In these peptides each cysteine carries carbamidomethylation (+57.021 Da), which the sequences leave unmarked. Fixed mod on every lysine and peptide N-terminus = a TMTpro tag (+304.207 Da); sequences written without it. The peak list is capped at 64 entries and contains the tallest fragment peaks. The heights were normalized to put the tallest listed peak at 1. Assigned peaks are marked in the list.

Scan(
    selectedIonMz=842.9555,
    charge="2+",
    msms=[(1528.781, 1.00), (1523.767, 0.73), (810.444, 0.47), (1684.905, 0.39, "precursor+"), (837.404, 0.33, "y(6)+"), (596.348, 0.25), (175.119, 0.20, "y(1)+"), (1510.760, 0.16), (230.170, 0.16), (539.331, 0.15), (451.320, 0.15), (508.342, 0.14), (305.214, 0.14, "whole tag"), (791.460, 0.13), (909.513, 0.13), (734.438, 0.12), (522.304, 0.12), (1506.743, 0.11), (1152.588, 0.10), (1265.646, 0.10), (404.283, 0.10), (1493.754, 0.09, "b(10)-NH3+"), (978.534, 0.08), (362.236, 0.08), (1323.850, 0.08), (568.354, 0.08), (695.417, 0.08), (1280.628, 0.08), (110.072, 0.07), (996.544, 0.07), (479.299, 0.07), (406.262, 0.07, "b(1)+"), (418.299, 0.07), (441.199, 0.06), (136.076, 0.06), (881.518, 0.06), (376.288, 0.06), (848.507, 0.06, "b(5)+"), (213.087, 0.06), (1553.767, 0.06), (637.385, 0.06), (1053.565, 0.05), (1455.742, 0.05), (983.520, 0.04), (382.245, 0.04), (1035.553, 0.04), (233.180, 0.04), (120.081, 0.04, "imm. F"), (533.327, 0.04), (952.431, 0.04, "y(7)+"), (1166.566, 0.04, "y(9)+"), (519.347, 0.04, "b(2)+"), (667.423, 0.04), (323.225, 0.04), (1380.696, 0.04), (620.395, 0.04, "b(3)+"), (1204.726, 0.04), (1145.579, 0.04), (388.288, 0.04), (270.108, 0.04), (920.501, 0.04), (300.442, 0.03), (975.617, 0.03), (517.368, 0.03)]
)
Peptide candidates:
1) TLTIDCVQFQR (0.90)
PTMs: only the fixed ones | Elemental formula: C67[13C]7H122N18[15N]2O22S | Bonds covered: 6 of 10 | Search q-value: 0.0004 | Taxon: Homo sapiens

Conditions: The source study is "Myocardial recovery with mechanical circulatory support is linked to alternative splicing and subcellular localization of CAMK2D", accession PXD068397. organism=Homo sapiens. Enzymatic digestion was performed using trypsin. Mass spectrometer: Q Exactive HF-X. Charge deconvolution was applied to those fragments whose charge was readable.